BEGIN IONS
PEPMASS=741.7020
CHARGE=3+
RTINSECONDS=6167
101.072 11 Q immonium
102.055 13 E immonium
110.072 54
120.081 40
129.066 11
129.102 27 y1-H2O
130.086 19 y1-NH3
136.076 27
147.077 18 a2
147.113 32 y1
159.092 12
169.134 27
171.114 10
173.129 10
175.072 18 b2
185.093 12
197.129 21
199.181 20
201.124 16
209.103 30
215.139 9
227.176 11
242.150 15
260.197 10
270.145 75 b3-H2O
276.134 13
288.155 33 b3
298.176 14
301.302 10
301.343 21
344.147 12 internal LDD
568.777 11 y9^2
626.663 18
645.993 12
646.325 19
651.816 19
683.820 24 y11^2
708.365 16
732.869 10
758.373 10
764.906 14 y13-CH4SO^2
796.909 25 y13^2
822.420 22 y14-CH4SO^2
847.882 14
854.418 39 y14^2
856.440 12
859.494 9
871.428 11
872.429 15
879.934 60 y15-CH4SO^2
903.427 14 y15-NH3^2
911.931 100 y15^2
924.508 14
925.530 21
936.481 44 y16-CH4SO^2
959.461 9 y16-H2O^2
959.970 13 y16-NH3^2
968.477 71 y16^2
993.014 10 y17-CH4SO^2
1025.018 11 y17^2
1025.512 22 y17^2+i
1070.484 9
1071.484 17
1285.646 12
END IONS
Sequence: SSLLDDLLTESEDM[Oxidation]AQRRK [90%]
Modified residues: oxidation on M14; Calculated mass: 2222.0849 Da; Backbone bonds with an ion: 8 of 18; Protein match: Dynamin-1-like protein (Dnm1l, Q8K1M6); Species: Mus musculus; Residues whose order the peaks leave open: T9-E10, S11-R18

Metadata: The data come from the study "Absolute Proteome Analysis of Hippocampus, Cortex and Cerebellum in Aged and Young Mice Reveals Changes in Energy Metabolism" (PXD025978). Organism of origin: Mus musculus. Sample details: strain: C57BL/10J; extract: SDS lysate, MED FASP LysC and trypsin digest. Protein digestion was performed with trypsin. Mass spectrometer Q Exactive HF, fragmentation HCD.